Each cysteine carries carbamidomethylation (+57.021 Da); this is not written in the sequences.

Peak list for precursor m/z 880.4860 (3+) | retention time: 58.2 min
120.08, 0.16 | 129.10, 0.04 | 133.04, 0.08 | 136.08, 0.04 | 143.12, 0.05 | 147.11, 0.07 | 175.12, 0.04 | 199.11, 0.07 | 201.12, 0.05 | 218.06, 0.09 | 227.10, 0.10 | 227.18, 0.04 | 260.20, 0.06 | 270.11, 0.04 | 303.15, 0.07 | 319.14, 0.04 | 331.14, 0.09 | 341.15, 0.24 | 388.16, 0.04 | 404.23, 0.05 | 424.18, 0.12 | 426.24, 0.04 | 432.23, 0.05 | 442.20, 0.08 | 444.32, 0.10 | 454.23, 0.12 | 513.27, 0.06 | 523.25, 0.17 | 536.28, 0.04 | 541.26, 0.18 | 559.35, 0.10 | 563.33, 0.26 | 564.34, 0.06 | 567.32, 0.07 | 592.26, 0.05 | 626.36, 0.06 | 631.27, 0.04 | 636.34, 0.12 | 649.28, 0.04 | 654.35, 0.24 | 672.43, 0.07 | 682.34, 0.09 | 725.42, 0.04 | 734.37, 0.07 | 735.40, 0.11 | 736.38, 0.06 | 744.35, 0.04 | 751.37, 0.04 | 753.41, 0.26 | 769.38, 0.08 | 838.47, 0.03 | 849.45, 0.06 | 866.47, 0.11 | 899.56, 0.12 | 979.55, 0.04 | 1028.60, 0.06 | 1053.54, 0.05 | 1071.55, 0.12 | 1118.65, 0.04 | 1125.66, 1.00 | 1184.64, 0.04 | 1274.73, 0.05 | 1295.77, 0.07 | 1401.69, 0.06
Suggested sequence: PDGATVLVGGFGLCGIPENLIDALLK
Confidence in the match: 0.99
Modifications: only the fixed ones
Elemental formula: C119H195N29O36S
Calculated monoisotopic mass: 2638.4040 Da
Precursor mass error: +12.2 ppm
Explained intensity: 81%
Bonds covered: 18 of 25
Taxon: Homo sapiens
Neutral mass: 2638.436 Da
Identified fragments: y10 (1125.66), b8 (753.41), y10^2 (563.33), b4 (341.15), b7 (654.35), b6 (541.26), b6-H2O (523.25), imm(F) (120.08), b12 (1071.55), b5-H2O (424.18), b7-H2O (636.34), int IPEN (454.23), y8 (899.56), b8-H2O (735.40), int PE (227.10), y5 (559.35), y4 (444.32), int PENLID (682.34), int GLC (331.14), int CG (218.06), imm(C(cam)) (133.04), b5 (442.20), int PE-CO (199.11), y12 (1295.77), int PENLI (567.32), y1 (147.11), y6 (672.43), b15 (1401.69), a6 (513.27), a7 (626.36), y9 (1028.60), b10-H2O (849.45), y2 (260.20), int TV (201.12), b12-H2O (1053.54), b3 (270.11), b13 (1184.64), int LI (227.18), int GGFG (319.14), y1-H2O (129.10), int GLCG (388.16)

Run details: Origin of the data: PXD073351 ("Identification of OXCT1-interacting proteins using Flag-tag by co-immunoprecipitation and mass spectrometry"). Taxon: Homo sapiens. Sample conditions: strain: Huh7; material: cells; extract: Flag immunoprecipitate, in-gel trypsin digest. For digestion, trypsin was used. Data were collected with HCD fragmentation on Q Exactive HF-X.